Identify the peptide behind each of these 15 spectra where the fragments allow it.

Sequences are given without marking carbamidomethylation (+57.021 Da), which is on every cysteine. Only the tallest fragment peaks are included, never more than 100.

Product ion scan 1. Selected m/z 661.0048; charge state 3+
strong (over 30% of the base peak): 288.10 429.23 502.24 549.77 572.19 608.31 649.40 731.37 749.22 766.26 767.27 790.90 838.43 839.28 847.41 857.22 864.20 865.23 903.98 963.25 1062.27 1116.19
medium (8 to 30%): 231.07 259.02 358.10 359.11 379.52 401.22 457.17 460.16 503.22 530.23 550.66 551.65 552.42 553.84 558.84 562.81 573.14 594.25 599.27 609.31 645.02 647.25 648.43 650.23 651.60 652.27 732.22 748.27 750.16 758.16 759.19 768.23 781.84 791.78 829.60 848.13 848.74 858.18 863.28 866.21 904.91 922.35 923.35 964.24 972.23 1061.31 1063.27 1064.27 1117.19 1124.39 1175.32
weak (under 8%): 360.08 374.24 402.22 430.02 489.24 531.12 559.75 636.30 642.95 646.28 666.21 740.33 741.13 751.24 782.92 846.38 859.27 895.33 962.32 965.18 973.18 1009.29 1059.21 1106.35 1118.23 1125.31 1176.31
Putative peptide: HSEQYLVDSGVTYTLIR (99%)
Chemical formula: C88H137N23O29
Bonds covered: 11 of 16
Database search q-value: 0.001
Protein's organism: Ceratopteris richardii
Interpreted peaks:
y2	288.10
b6^2+	379.52
y3	401.22
y3 iso1	402.22
b7^2+	429.23
y4	502.24
y4 iso1	503.22
b9^2+	530.23
b10-H2O^2+	549.77
b10^2+	558.84
y10^2+	562.81
b11-H2O^2+	599.27
b11^2+	608.31
b5	645.02
y5-H2O	647.25
b13-H2O^2+	731.37
y6-H2O	748.27
b6	758.16
b6 iso1	759.19
y6	766.26
y6 iso1	767.27
b14-H2O^2+	781.84
b14^2+	790.90
b15-H2O^2+	838.43
b15^2+	847.41
b7	857.22
b7 iso1	858.18
b16^2+	903.98
y8 or y16^2+	922.35
b8	972.23
b8 iso1	973.18
y9	1009.29
b9	1059.21
b10	1116.19
b10 iso1	1117.19
y10	1124.39
y10 iso1	1125.31

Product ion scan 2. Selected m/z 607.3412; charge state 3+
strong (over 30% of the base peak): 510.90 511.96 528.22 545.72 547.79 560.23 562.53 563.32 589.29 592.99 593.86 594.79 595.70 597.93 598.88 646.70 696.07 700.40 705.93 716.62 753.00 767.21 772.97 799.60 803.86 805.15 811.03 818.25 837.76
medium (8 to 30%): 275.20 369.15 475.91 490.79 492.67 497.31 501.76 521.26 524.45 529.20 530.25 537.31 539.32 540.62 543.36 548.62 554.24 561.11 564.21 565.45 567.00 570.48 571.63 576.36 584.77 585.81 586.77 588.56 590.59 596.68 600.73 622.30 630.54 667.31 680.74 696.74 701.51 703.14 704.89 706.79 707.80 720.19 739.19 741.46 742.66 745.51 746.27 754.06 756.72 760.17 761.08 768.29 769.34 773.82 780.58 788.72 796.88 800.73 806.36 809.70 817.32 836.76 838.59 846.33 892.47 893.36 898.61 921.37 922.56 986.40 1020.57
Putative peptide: NADNLPAPQVVAQLLQK as its M+1 isotope (99%)
Chemical formula: C80H135N23O25
Bonds covered: 11 of 16
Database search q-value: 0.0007
Protein's organism: Ceratopteris richardii
Interpreted peaks:
y2	275.20
b10^2+	510.90
b5	528.22
b5 iso1	529.20
b11^2+	560.23
y10^2+	562.53
b12^2+	595.70
y11^2+	597.93
y12^2+	646.70
y6	700.40
y6 iso1	701.51
y13^2+	703.14
b14^2+	716.62
y14^2+	760.17
b15^2+	772.97
y7	799.60
y7 iso1	800.73
y8	898.61
b9	921.37
b10	1020.57

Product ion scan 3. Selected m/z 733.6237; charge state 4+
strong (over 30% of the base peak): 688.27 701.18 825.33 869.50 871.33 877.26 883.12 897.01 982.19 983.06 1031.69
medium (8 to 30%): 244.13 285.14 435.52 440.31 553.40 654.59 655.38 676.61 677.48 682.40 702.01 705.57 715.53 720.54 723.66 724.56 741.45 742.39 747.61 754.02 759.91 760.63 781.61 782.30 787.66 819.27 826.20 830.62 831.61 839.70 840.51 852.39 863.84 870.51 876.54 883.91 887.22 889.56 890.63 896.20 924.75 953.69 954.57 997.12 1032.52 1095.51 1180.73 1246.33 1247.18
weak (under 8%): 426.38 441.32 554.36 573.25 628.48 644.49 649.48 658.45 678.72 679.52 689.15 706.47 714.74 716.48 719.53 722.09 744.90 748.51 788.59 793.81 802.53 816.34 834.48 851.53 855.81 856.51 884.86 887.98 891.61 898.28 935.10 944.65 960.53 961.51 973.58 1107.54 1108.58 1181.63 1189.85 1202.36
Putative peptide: NGIPYHPLHDEGYPSIGDVQSTLPVPK as its M+1 isotope (99%)
Chemical formula: C133H200N34O41
Bonds covered: 13 of 26
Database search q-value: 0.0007
Protein's organism: Ceratopteris richardii
Interpreted peaks:
y2	244.13
b3	285.14
y8^2+	435.52
y4	440.31
y4 iso1	441.32
y5	553.40
y5 iso1	554.36
y6	654.59
b6	682.40
b19^3+	688.27
y14^2+	719.53
y7	741.45
y7 iso1	742.39
b13^2+	747.61
b21^3+	759.91
b15-H2O^2+	830.62
b15^2+	839.70
y8-H2O	851.53
y8	869.50
y8 iso1	870.51
y24^3+	883.12
b16^2+	896.20
b17^2+	924.75
b18^2+	982.19
b19^2+	1031.69
b20^2+	1095.51
b22-H2O^2+	1180.73
b22^2+	1189.85
b23^2+	1246.33

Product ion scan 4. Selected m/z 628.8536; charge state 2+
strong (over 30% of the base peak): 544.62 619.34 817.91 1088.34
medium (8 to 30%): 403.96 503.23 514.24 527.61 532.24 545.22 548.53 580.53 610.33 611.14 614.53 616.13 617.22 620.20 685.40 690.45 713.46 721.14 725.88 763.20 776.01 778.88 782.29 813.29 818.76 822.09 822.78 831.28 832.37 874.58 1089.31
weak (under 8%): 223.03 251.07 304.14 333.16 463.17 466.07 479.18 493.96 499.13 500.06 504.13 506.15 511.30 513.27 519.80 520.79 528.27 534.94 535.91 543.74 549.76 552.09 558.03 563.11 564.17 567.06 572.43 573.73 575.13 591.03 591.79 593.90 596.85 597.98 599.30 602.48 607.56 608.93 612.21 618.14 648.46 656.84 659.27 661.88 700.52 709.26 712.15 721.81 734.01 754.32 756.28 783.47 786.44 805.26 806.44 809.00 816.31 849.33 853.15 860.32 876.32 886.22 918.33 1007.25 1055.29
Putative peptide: PAPDIFLVAASR (90%)
Chemical formula: C58H93N15O16
Bonds covered: 6 of 11
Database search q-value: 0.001
Protein's organism: Ceratopteris richardii
Interpreted peaks:
y4	403.96
a5	466.07
b5	493.96
y5	503.23
y10^2+	544.62
y6	616.13
b7	754.32
y7	763.20
b8	853.15
y8	876.32
y10	1088.34
y10 iso1	1089.31

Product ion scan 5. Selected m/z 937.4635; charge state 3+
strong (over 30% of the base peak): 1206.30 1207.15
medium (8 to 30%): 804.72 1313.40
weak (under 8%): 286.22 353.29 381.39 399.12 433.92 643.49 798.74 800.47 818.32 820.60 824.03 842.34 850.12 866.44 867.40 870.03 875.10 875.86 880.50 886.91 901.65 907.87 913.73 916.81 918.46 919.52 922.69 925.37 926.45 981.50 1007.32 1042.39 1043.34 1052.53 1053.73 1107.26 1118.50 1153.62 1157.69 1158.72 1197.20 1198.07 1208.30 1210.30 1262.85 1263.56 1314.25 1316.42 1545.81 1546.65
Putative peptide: ALTLPTEAEIMDLMEVADPDAVHTAR as its M+1 isotope (90%)
Chemical formula: C120H197N31O42S2
Bonds covered: 9 of 25
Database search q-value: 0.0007
Interpreted peaks:
b4-H2O	381.39
y8^2+	433.92
y22^3+	804.72
y23^3+	842.34
y8	866.44
y8 iso1	867.40
y25^3+	913.73
y18^2+	1007.32
y19^2+	1042.39
y10	1052.53
y10 iso1	1053.73
y21^2+	1157.69
y22-H2O^2+	1197.20
y22^2+	1206.30
y23^2+	1262.85
y12-NH3	1263.56
y24^2+	1313.40

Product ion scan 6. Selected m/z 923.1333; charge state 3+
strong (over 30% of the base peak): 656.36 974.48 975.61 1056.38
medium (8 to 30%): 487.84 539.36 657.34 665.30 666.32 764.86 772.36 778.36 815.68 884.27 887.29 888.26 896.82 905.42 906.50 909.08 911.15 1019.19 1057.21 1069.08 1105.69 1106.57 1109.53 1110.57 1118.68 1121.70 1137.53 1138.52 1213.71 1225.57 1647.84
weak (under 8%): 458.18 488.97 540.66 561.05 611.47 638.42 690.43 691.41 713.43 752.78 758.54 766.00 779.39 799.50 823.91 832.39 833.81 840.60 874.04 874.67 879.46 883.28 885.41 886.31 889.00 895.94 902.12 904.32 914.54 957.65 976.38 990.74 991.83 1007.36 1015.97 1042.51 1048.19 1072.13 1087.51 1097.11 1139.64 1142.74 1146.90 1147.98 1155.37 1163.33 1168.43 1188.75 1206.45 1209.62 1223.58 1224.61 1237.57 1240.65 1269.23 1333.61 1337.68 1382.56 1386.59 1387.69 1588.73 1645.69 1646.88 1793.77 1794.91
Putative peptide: LGWTVVPDELLYSDGFPVINDFNR as its M+1 isotope (99%)
Chemical formula: C129H188N30O38
Bonds covered: 9 of 23
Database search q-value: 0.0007
Protein's organism: Ceratopteris richardii
Interpreted peaks:
b4	458.18
y8^2+	487.84
b5-H2O	539.36
b6	656.36
b6 iso1	657.34
y5	665.30
y13^2+	772.36
y6	778.36
y6 iso1	779.39
b16^2+	896.82
y8	974.48
y8 iso1	975.61
y18^2+	1056.38
y19^2+	1105.69
y9	1121.70
b11	1223.58
b14	1588.73

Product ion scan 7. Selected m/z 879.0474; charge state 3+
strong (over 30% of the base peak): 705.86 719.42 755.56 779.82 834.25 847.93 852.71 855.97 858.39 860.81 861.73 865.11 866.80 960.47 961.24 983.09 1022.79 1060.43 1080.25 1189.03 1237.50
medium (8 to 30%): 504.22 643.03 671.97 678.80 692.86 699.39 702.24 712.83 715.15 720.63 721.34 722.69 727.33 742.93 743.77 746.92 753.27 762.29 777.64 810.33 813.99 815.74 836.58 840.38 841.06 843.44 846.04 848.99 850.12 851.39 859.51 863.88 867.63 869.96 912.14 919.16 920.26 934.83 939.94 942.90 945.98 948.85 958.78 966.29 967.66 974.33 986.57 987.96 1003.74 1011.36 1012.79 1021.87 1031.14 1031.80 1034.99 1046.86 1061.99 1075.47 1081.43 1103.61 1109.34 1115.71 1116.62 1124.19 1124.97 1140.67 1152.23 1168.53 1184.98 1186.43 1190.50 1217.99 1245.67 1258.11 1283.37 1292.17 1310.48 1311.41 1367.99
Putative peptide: unidentified

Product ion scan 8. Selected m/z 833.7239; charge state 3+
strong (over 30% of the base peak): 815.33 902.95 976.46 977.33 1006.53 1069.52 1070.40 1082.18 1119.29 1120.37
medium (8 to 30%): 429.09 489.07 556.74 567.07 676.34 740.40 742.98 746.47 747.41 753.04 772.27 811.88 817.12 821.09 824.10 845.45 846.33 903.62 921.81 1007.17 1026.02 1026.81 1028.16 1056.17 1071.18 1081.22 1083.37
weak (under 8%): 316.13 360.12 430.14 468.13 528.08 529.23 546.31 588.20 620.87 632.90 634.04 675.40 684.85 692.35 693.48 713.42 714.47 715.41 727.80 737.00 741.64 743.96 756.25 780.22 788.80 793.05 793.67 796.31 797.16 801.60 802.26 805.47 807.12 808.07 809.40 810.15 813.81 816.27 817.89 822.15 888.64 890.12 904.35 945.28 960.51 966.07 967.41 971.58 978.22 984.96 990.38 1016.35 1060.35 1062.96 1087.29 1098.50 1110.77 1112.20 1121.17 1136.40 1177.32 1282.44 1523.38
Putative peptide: FLVSVFDGGM[Oxidation]GCVPVHEPYENK as its M+2 isotope (90%)
Chemical formula: C112H165N27O34S2
Bonds covered: 8 of 21
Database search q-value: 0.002
Protein's organism: Ceratopteris richardii
Interpreted peaks:
b3	360.12
b5	546.31
y9^2+	556.74
b6-H2O	675.40
y20^3+	746.47
y14^2+	817.12
y15^2+	845.45
y16^2+	902.95
y17^2+	976.46
y18^2+	1026.02
b10 or y19^2+	1069.52
y20^2+ or b20^2+	1119.29

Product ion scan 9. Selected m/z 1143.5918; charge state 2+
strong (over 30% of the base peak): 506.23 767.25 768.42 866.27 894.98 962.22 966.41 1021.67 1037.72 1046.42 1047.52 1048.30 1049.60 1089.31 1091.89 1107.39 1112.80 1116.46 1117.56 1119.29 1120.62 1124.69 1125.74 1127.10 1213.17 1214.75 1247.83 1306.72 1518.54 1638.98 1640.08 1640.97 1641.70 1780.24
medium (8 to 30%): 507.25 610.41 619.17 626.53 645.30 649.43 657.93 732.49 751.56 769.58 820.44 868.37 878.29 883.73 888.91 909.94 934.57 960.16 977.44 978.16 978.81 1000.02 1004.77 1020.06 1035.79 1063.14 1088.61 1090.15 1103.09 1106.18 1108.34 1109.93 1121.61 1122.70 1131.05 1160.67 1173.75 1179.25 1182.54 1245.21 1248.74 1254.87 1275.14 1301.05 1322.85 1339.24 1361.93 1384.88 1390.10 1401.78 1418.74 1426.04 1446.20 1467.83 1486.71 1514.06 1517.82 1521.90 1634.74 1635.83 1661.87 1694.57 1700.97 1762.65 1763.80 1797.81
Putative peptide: GVETTYNCLSLIDSILPVYK as its M+1 isotope (85%)
Chemical formula: C103H165N23O33S
Bonds covered: 5 of 19
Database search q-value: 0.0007
Protein's organism: Ceratopteris richardii
Interpreted peaks:
y4	506.23
y6	732.49
y8	934.57
b10	1125.74
y10	1160.67
y11	1247.83
y11 iso1	1248.74

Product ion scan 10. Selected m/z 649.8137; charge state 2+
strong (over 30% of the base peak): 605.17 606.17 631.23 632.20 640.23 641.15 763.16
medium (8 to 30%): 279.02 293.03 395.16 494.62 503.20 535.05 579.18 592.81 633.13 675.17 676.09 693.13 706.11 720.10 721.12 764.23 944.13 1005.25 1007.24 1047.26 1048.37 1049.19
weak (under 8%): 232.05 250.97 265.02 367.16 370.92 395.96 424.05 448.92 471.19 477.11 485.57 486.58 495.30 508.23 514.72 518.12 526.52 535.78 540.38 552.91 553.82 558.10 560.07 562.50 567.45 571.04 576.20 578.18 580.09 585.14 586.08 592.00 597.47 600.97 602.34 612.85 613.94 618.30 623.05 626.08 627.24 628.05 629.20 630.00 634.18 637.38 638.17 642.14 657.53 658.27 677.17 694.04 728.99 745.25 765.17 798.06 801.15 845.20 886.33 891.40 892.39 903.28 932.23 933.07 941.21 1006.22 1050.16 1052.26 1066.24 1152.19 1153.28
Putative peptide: YENQGTPLYGR as its M+1 isotope (99%)
Chemical formula: C57H84N16O19
Bonds covered: 8 of 10
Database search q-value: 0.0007
Protein's organism: Ceratopteris richardii
Interpreted peaks:
y2	232.05
a2	265.02
b2	293.03
y3	395.16
y9^2+	503.20
y4	508.23
b4-NH3	518.12
b4	535.05
b5	592.00
y5	605.17
prec-H2O^2+	640.23
b6-H2O	675.17
b6-NH3	676.09
b6-NH3 iso1	677.17
b6	693.13
b6 iso1	694.04
y6	706.11
y7-H2O	745.25
y7	763.16
y7 iso1	764.23
b8-NH3	886.33
y8	891.40
y8 iso1	892.39
b8	903.28
y9	1005.25
y9 iso1	1006.22
b9-NH3	1049.19
b9-NH3 iso1	1050.16
b9	1066.24

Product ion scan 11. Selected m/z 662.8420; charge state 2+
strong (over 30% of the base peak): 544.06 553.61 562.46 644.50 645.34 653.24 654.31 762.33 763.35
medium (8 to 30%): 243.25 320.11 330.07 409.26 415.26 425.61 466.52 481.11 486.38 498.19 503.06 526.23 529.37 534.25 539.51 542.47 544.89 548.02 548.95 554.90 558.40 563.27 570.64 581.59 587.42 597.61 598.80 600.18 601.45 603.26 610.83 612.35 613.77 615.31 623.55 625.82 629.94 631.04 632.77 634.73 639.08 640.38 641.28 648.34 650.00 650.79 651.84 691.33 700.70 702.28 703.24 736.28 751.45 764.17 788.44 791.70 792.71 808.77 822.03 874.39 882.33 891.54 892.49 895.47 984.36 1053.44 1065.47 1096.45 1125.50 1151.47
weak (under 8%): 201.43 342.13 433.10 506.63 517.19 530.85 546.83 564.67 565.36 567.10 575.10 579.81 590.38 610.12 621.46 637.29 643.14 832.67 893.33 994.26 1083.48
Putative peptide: SMTLEPPGAHGVK as its M+1 isotope (45%)
Interpreted peaks:
b3	320.11
b4-H2O	415.26
b4	433.10
y10^2+	503.06
a5	534.25
y11^2+	553.61
b5	562.46
b5 iso1	563.27
b6-H2O	641.28
prec-H2O^2+	653.24
y8	762.33
y9	891.54

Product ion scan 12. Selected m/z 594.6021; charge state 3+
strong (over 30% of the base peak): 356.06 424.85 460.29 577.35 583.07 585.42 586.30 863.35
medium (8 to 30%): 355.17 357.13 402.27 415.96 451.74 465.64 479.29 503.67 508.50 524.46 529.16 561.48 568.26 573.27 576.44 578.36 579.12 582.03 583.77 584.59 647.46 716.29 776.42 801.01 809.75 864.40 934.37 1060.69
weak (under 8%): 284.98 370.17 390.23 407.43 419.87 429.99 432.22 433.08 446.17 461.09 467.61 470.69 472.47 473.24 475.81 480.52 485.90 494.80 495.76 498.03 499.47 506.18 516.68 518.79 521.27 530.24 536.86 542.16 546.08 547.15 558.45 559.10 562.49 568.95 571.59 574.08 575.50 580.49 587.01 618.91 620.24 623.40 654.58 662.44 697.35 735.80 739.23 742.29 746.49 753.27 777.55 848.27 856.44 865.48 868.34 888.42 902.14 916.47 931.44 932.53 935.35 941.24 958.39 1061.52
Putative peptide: RMNAM[Oxidation]NNASDNASELK (80%) / RM[Oxidation]NAMNNASDNASELK (20%)
Localization is not certain.
Protein's organism: Ceratopteris richardii
Interpreted peaks, taking the likeliest candidate:
b3	402.27
b7^2+	424.85
b8^2+	460.29
b4	473.24
b9^2+	503.67
y5-H2O	529.16
b10^2+	561.48
y11^2+	582.03
b5	620.24
b6-H2O	716.29
y7	776.42
y7 iso1	777.55
b7	848.27
y8	863.35
y8 iso1	864.40
y9	934.37
y9 iso1	935.35

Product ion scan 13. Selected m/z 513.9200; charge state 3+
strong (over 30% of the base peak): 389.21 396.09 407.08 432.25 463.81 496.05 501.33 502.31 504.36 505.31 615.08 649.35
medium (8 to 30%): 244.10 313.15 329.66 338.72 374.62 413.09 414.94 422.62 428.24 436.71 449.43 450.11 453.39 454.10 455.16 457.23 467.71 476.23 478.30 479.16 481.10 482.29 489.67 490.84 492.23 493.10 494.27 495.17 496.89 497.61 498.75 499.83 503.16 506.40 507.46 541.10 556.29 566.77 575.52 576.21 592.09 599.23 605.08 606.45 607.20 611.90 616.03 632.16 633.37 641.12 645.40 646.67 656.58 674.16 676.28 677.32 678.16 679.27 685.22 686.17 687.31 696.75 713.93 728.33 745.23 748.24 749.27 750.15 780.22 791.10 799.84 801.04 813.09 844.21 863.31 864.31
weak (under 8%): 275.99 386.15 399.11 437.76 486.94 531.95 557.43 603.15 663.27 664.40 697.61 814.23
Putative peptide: KPDYTADDMILEK as its M+1 isotope (99%)
Chemical formula: C67H107N15O24S
Bonds covered: 8 of 12
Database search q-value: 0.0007
Protein's organism: Ceratopteris richardii
Interpreted peaks:
y2	275.99
a3	313.15
b6^2+	338.72
y6^2+	374.62
y3	389.21
b7^2+	396.09
y7^2+	432.25
y8^2+	467.71
y4	502.31
y4 iso1	503.16
b4	504.36
y5	633.37
b6	676.28
b12^2+ or y12-H2O^2+	696.75
y7	863.31
y7 iso1	864.31

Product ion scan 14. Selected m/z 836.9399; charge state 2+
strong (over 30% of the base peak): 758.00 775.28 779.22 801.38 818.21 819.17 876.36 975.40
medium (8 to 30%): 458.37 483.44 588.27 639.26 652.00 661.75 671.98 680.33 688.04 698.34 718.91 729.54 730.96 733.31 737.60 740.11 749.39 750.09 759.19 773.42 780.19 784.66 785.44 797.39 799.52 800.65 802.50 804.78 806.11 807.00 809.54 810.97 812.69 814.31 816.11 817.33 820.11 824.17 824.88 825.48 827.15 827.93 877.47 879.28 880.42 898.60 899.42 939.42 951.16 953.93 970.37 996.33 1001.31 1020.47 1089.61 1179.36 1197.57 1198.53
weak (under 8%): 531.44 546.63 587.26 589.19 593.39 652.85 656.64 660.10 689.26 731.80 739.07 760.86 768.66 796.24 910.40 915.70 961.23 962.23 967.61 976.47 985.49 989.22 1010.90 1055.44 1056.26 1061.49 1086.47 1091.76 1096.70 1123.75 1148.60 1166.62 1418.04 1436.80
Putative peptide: SAPAEELVTSTEPLTK (99%)
Chemical formula: C72H121N17O28
Bonds covered: 7 of 15
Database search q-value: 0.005
Termini: one end was not made by the enzyme
Interpreted peaks:
y4	458.37
y5	587.26
b7-H2O	680.33
b7	698.34
y14^2+	758.00
y7	775.28
b8-H2O	779.22
b8-H2O iso1	780.19
b8	797.39
prec-H2O^2+	827.93
y8	876.36
y8 iso1	877.47
b9-H2O	880.42
y9	975.40
y9 iso1	976.47
b10	985.49
b11	1086.47

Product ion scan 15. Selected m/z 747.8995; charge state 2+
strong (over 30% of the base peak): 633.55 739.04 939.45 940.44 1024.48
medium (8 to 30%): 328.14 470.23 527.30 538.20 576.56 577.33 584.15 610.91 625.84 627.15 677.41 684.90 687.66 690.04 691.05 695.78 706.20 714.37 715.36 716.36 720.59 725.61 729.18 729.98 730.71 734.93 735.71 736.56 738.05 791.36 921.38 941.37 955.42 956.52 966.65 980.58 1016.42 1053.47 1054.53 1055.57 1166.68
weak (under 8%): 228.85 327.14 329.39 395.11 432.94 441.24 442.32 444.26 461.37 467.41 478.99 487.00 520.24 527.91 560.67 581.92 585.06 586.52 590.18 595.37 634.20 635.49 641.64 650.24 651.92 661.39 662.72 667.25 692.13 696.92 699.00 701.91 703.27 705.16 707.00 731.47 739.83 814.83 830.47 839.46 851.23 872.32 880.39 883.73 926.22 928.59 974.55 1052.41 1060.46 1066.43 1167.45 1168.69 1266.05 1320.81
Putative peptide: DIVLNPQHGTMLR as its M+1 isotope (99%)
Chemical formula: C64H108N20O19S
Bonds covered: 8 of 12
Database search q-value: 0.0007
Interpreted peaks:
b3	328.14
b4	441.24
y8^2+	470.23
y4	520.24
a5 or y9^2+	527.30
b5-NH3	538.20
y5	577.33
y11^2+	633.55
y12^2+	690.04
y6	714.37
y6 iso1	715.36
y8	939.45
b9	974.55
y9	1053.47
y9 iso1	1054.53
y10	1166.68

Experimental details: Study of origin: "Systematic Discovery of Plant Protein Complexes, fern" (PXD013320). Sample organism: Ceratopteris richardii. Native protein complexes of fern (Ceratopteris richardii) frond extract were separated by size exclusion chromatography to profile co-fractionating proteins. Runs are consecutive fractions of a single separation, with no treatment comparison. Proteolytic enzyme: trypsin. MS instrument: Orbitrap Fusion. Fragment m/z values are accurate only to about 0.5.